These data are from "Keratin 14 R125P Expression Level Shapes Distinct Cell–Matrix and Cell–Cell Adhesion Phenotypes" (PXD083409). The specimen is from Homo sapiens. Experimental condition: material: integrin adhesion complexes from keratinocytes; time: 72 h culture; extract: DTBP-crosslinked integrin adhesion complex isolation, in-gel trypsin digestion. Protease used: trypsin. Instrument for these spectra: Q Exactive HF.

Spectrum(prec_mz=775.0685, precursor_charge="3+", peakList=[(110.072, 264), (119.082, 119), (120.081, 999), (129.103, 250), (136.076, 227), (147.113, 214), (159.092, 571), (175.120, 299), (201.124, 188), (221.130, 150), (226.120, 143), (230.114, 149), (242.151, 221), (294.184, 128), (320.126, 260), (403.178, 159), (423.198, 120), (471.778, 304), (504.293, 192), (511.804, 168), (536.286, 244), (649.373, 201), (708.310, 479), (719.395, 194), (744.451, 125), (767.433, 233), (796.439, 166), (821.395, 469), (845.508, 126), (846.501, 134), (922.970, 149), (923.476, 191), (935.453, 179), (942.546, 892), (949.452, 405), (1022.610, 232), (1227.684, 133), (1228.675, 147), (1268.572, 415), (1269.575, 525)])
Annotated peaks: no assignments
Candidate sequences: unknown